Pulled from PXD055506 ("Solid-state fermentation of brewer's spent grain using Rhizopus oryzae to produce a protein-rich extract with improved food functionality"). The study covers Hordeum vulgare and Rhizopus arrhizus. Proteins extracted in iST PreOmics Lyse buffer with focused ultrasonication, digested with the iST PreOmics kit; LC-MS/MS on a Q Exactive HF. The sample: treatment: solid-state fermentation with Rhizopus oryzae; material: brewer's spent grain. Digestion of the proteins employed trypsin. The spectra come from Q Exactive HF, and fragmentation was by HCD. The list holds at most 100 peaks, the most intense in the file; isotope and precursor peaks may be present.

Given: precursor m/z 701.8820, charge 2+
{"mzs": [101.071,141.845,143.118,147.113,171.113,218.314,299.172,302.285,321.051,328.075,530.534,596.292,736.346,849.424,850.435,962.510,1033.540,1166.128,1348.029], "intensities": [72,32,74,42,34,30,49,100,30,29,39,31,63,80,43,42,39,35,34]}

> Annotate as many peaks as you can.
y1 = 147.113, y7 = 736.346, y8 = 849.424, y9 = 962.510, y10 = 1033.540, b2 = 171.113, b3 = 299.172, a2 = 143.118, immonium Q = 101.071, y8 M+1 = 850.435

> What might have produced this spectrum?
AVQAAILTGNTSEK
Chance of being right: 0.99
Next best: none in contention

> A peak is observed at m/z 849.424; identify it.
It is y8 at m/z 849.424: the last 8 residues (LTGNTSEK), charge 1+.

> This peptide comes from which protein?
Hsp71-like protein (G6F51_000362, A0A9P7CH71, Rhizopus oryzae), residues 372 to 385; it is shared, with other genes numbering 2.

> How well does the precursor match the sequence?
Theoretical m/z 701.8805; mass error +2.2 ppm.

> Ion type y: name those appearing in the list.
y1, y7, y8, y9 and y10.